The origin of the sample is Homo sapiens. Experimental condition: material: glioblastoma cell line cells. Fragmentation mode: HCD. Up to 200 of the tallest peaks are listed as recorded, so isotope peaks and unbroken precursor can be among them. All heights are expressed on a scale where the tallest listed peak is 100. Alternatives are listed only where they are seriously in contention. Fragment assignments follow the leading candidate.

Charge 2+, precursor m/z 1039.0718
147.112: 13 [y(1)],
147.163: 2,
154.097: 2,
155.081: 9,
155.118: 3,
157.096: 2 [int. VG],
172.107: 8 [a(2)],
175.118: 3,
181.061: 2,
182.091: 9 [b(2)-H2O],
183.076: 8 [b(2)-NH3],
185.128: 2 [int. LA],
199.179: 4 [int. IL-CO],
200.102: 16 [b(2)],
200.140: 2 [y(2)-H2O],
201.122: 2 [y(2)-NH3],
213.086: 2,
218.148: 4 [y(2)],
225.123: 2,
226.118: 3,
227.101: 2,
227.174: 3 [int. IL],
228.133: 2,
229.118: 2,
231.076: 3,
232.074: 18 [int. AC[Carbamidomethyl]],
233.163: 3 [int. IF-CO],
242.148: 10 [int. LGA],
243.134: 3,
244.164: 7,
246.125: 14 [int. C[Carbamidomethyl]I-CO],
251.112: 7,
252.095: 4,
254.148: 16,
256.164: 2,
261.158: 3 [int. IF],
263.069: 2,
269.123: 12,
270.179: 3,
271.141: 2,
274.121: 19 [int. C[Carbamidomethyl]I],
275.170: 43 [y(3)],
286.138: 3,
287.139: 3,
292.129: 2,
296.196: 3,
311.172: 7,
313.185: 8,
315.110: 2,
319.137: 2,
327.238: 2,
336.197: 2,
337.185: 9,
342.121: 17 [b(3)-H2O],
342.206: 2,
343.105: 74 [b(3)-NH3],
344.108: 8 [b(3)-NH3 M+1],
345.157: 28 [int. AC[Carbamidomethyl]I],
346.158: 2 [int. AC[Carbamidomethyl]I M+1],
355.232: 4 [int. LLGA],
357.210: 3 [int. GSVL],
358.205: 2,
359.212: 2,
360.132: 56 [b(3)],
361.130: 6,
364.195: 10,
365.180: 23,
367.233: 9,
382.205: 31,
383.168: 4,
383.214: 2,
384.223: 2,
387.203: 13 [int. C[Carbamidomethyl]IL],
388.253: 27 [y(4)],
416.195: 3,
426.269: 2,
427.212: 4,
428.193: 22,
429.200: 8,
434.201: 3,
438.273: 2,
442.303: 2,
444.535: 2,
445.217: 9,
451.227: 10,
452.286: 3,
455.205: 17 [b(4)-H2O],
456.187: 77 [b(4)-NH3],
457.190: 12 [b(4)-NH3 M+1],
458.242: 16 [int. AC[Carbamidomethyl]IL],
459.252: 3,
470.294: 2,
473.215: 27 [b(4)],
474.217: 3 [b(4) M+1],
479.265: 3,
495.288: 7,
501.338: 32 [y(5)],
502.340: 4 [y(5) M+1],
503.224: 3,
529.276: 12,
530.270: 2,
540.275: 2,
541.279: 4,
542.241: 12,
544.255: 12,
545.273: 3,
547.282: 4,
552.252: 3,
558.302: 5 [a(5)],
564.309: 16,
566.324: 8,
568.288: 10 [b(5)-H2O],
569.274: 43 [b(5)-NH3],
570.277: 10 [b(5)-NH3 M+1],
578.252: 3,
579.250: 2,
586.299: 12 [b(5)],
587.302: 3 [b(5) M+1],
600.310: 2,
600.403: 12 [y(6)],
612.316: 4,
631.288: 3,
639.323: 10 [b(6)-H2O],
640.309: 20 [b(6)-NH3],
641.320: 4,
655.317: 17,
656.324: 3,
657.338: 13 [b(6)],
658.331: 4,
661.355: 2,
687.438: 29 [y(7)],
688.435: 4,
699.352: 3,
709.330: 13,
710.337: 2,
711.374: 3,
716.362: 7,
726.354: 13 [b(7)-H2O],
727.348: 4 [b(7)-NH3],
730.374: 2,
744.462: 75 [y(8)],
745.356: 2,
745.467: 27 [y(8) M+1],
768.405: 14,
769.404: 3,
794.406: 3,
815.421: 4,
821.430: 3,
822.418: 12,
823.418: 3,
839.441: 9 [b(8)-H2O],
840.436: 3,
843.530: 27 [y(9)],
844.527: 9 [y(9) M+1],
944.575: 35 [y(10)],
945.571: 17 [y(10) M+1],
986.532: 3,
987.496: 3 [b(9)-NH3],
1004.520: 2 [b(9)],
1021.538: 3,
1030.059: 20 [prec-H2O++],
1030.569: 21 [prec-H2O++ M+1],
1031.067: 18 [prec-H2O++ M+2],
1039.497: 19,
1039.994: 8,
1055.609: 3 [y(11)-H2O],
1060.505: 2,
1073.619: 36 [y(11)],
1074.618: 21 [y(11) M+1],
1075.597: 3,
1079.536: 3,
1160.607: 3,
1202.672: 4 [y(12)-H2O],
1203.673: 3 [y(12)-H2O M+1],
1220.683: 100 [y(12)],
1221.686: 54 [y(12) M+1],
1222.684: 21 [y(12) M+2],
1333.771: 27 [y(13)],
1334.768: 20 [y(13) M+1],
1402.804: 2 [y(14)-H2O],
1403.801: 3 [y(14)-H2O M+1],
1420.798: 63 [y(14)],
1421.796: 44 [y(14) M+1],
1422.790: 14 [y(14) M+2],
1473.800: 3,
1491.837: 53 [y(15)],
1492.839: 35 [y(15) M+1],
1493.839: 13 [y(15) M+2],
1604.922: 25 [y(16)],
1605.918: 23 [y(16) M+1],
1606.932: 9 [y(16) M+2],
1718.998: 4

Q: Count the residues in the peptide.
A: 20 residues.

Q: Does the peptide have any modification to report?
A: Yes, it is modified: carbamidomethylation on C3.

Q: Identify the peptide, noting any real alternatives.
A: QAC[Carbamidomethyl]ILASIFETVGSVLLGAK [almost certain, 99%]

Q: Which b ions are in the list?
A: b2, b3, b4, b5, b6 and b9.